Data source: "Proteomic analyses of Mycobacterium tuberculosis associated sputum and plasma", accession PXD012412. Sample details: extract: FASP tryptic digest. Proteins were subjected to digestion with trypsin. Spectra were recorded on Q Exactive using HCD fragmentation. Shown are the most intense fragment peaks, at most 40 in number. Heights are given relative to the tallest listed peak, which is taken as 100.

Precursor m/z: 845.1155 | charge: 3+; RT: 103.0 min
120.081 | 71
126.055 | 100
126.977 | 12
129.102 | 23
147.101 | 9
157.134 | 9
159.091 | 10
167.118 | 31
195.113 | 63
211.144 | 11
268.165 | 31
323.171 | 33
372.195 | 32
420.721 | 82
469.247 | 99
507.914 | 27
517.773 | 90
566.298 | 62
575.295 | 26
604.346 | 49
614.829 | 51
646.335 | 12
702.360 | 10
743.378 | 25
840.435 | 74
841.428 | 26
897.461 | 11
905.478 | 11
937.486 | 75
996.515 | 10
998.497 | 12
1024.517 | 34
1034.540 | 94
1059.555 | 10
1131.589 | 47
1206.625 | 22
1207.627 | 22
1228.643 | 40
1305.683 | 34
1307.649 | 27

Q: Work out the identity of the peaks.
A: y6 (646.335) | y7 +P (743.378) | y7++ (372.195) | y8 +P (840.435) | y8++ (420.721) | y9 +P (937.486) | y9++ (469.247) | y10 +P (1034.540) | y10++ (517.773) | y11 +P (1131.589) | y11++ (566.298) | y12 +P (1228.643) | y12++ (614.829) | b2 +PL (211.144) | b6 (604.346) | b9 +PFG (905.478) | b11 +PG (1059.555) | b12 +F (1206.625) | b13 +V (1305.683) | int. PP-CO (167.118) | int. PP (195.113) | int. PPQ (323.171) | imm. F (120.081) | b12 isotope (1207.627)

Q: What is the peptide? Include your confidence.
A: PLAPPQPFGPGFVPPPPPPPYGPGR
How sure: 99%

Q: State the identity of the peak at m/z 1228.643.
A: m/z 1228.643 is due to y12, that is, the last 12 residues (PPPPPPPYGPGR), charge 1+.

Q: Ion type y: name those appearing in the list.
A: y6, y7, y8, y9, y10, y11 and y12.

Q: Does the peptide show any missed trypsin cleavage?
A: No missed cleavages.

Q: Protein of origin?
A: Submaxillary gland androgen-regulated protein 3B (SMR3B, P02814, Homo sapiens), residues 34 to 58.